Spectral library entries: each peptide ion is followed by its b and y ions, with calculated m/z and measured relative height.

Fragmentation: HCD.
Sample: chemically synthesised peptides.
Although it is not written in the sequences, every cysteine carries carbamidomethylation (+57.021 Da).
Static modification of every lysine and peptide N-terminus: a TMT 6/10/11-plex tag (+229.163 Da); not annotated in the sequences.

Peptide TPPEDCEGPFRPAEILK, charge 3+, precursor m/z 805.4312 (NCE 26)
331.218 79 b1+
376.276 9 y1+
450.292 3 y6++
489.360 4 y2+
528.342 1 y7++
602.444 6 y3+
650.403 2 y9++
654.366 6 b4+
678.914 60 y10++
731.486 2 y4+
743.435 2 y11++
758.359 16 b11++
769.393 29 b5+
823.450 57 y12++
880.964 9 y13++
899.576 15 y6+
906.925 6 b14++
929.424 1 b6+
945.485 1 y14++
963.467 2 b15++
994.011 7 y15++
1020.009 4 b16++
1042.538 100 y16++
1058.466 17 b7+
1115.488 3 b8+

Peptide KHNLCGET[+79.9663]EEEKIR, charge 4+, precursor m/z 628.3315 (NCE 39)
175.119 79 y1+
280.181 2 b3+++
288.203 7 y2+
294.218 28 b1++
323.234 37 y3++
362.747 46 b2++
387.755 50 y4++
390.227 2 b6+++
419.769 100 b3++
433.241 2 b7+++
452.277 63 y5++
476.311 43 b4++
516.798 38 y6++
556.326 26 b5++
584.837 24 b6++
587.428 20 b1+
645.461 4 y3+
649.358 37 b7++
724.487 4 b2+
774.503 3 y4+
779.402 4 b13+++
838.530 3 b3+
903.546 2 y5+

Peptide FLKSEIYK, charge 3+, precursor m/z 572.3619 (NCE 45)
376.276 68 y1+
377.239 100 b1+
424.294 12 b3++
467.810 15 b4++
490.323 51 b2+
532.331 75 b5++
539.339 81 y2+
588.873 12 b6++
613.381 9 y6++
652.423 42 y3+
669.924 11 y7++
781.466 26 y4+
847.581 7 b3+
868.498 47 y5+
934.613 4 b4+
1063.655 14 b5+
1176.739 3 b6+
1225.756 2 y6+

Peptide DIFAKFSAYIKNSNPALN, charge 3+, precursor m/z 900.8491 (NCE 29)
133.061 4 y1+
246.145 20 y2+
345.197 20 b1+
414.235 56 y4+
458.281 8 b2+
517.326 20 b5++
590.860 20 b6++
605.350 8 b3+
634.376 24 b7++
669.895 32 b8++
751.426 48 b9++
807.968 36 b10++
986.597 20 b11++
1043.619 12 b12++
1086.610 12 y8+
1087.135 20 b13++
1122.133 8 y16++
1144.156 100 b14++
1178.675 12 y17++
1192.683 8 b15++
1228.201 20 b16++

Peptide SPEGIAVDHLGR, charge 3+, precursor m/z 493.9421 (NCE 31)
175.119 4 y1+
232.140 9 y2+
241.645 20 y4++
299.159 15 y5++
317.202 10 b1+
345.224 16 y3+
348.693 19 y6++
384.212 33 y7++
440.754 3 y8++
469.264 4 y9++
482.283 42 y4+
543.298 13 b3+
568.301 7 b9++
582.312 5 y11++
597.310 56 y5+
600.319 100 b4+
624.843 2 b10++
653.354 1 b11++
696.379 35 y6+
713.403 39 b5+
767.416 36 y7+
784.440 30 b6+
883.509 3 b7+
937.521 2 y9+
998.536 6 b8+

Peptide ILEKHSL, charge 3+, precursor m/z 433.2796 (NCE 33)
110.071 34 imm(H)
132.102 4 y1+
219.134 11 y2+
343.254 5 b1+
356.193 3 y3+
456.338 6 b2+
471.823 100 b4++
478.292 1 y6++
540.352 20 b5++
583.869 2 b6++
585.381 9 b3+

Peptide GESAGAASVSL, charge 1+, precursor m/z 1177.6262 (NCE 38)
219.134 4 y2+
287.192 21 b1+
416.234 60 b2+
503.266 58 b3+
574.303 50 b4+
631.325 95 b5+
702.362 100 b6+
773.399 73 b7+
860.431 63 b8+
959.500 11 b9+
1046.532 6 b10+

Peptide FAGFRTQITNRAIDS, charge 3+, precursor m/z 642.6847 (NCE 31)
221.077 57 y2+
377.239 29 b1+
404.737 100 b5++
448.276 29 b2+
455.261 29 b6++
505.297 57 b3+
519.290 29 b7++
575.832 71 b8++
626.356 57 b9++
637.844 14 y11++
652.366 43 b4+
675.342 29 y6+
683.377 29 b10++
775.408 71 y14++
776.390 100 y7+
889.474 43 y8+
1118.580 29 y10+

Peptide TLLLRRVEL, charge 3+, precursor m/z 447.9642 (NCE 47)
132.102 15 y1+
331.218 100 b1+
336.711 2 y5++
393.253 5 y6++
413.789 9 b5++
444.302 68 b2+
449.795 5 y7++
506.337 2 y8++
516.314 5 y4+
557.386 18 b3+
670.470 4 b4+
826.571 2 b5+

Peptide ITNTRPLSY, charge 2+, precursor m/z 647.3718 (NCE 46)
182.081 28 y1+
269.113 31 y2+
343.254 94 b1+
382.197 4 y3+
408.250 12 b5++
444.302 75 b2+
479.250 27 y4+
513.319 7 b7++
558.345 100 b3+
635.351 11 y5+
659.393 46 b4+
736.399 9 y6+
850.442 11 y7+
951.489 22 y8+

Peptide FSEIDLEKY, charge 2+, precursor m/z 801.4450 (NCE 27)
377.239 32 b1+
464.271 13 b2+
539.339 38 y2+
593.313 36 b3+
668.382 17 y3+
706.397 21 b4+
710.908 74 b8++
781.466 94 y4+
821.424 100 b5+
896.493 27 y5+
934.508 14 b6+
1009.577 21 y6+
1063.551 29 b7+
1138.619 9 y7+
1225.651 32 y8+

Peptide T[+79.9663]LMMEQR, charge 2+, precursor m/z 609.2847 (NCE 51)
175.119 100 y1+
303.178 74 y2+
411.184 10 b1+
432.220 5 y3+
524.268 3 b2+
563.261 10 y4+
655.309 4 b3+
694.301 11 y5+
807.385 6 y6+

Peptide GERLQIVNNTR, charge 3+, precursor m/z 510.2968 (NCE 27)
175.119 100 y1+
276.167 16 y2+
286.671 63 b3++
302.164 20 y5++
343.213 27 b4++
358.706 8 y6++
390.210 13 y3+
407.243 24 b5++
416.234 17 b2+
463.785 36 b6++
479.277 13 y8++
513.319 40 b7++
557.328 28 y9++
570.340 65 b8++
603.321 80 y5+
627.362 84 b9++
677.886 92 b10++
685.419 5 b4+
716.405 41 y6+
957.548 8 y8+

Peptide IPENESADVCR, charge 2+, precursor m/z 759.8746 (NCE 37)
175.119 13 y1+
335.150 3 y2+
343.254 61 b1+
434.218 41 y3+
549.245 2 y4+
569.350 4 b3+
588.751 4 y10++
620.282 3 y5+
683.393 3 b4+
707.314 11 y6+
812.435 4 b5+
836.357 3 y7+
899.467 2 b6+
950.400 12 y8+
970.504 2 b7+
1079.442 5 y9+
1085.531 16 b8+
1176.495 100 y10+
1184.600 2 b9+